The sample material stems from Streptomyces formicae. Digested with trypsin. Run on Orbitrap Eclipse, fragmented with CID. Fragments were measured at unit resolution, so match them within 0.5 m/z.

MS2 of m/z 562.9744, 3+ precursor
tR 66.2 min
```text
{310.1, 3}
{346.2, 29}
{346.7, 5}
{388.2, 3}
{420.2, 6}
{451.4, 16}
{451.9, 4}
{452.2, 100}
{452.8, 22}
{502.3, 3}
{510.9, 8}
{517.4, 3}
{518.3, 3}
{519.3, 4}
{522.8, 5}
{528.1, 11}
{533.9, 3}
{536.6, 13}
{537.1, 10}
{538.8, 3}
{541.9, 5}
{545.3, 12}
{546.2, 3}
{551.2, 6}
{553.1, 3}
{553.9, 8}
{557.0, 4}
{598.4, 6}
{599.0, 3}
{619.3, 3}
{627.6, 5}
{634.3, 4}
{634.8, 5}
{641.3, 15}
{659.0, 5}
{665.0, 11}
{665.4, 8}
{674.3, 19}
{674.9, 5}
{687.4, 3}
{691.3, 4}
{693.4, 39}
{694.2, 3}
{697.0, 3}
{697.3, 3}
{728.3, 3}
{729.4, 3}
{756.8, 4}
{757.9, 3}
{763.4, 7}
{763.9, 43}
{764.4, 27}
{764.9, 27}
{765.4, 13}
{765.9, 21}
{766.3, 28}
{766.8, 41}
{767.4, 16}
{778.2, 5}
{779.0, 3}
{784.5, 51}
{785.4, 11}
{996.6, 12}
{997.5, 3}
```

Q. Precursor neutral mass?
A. Multiplying (m/z − 1.00728) by 3 gives a neutral mass of 1685.901 Da.

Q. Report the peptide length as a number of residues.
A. 8 amino acid residues.

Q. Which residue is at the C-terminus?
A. Lysine, K.

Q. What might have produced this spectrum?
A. [TMTpro]-DRDPDWFK[TMTpro]
Posterior probability: 0.99

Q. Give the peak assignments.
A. b5^2+ 452.2; y3 784.5; b3^2+ 346.2; y3-18 766.3; b3-17 674.3; y1 451.4; b6-18^2+ or b6-17^2+ 536.6; b6^2+ 545.3; y5 996.6; y3 iso1 785.4; b1 420.2; y2 598.4; b3 691.3; y5 iso1 997.5

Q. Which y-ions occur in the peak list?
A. y1, y2, y3 and y5.

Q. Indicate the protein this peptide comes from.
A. maltose alpha-D-glucosyltransferase (KY5_5578c, A0A291QGE8), residues 18 to 25.

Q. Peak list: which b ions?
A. b1, b3, b5 and b6.

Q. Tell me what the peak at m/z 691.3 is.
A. The annotation at m/z 691.3 is b3, which stands for the first 3 residues (DRD), charge 1+.